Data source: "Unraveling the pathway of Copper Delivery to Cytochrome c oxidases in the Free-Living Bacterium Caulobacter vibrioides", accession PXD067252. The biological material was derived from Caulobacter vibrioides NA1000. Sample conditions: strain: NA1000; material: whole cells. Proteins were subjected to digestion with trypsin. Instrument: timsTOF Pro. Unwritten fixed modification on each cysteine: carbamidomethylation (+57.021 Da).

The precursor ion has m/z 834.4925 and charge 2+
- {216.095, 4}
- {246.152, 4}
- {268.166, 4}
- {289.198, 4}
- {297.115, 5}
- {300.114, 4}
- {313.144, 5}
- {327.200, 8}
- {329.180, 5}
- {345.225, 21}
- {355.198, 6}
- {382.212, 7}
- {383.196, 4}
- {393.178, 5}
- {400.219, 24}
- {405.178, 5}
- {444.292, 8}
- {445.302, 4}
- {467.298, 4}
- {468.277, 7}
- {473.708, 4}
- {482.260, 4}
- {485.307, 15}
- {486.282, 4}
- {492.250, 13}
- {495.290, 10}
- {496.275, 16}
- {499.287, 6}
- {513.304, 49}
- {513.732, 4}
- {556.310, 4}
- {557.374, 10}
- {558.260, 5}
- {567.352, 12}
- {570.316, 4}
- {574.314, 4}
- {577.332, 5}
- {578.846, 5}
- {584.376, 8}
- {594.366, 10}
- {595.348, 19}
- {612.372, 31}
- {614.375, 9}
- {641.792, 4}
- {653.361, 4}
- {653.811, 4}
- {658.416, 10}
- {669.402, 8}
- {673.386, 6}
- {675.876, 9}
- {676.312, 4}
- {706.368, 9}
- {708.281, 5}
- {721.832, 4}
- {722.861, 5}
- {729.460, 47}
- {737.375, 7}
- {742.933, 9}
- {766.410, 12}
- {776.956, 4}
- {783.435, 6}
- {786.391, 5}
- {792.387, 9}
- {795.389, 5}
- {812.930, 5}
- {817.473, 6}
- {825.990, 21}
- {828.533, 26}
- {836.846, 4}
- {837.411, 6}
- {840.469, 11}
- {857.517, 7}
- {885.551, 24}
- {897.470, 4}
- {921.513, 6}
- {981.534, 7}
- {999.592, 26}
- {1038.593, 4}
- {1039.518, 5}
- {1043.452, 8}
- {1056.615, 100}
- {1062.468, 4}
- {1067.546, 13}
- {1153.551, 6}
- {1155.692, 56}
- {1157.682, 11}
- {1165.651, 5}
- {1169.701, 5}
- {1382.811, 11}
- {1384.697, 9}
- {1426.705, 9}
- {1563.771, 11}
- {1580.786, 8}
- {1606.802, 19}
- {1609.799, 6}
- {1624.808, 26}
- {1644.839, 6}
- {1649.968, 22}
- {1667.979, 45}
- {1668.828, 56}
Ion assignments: y(11) 1056.615, y(12) 1155.692, b(5) 513.304, y(7) 729.460, precursor 1667.979, b(6) 612.372, y(10) 999.592, y(8) 828.533, b(4) 400.219, y(9) 885.551, precursor-NH3++ 825.990, y(3) 345.225, b(6)-NH3 595.348, b(5)-NH3 496.275, a(5) 485.307, b(8)-NH3 766.410, y(14) 1382.811, b(9) 840.469, b(6)-H2O 594.366, b(5)-H2O 495.290, y(6) 658.416, y(5) 557.374, y(4) 444.292, a(6) 584.376, internal NLV 327.200, b(7) 669.402, b(4)-H2O 382.212, b(10)-H2O 921.513, b(8) 783.435, internal LTN 329.180, b(4)-NH3 383.196, y(11)-H2O 1038.593, y(2) 246.152, b(3)-H2O 268.166
Peptide matches:
  ALTNLVGNGVATLVVAR 99%
Calculated mass: 1666.9730 Da
Share of listed intensity explained: 57%
Cleavages seen: 13 of 16
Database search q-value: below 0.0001
Protein's organism: Caulobacter vibrioides
Precursor neutral mass: 1666.970 Da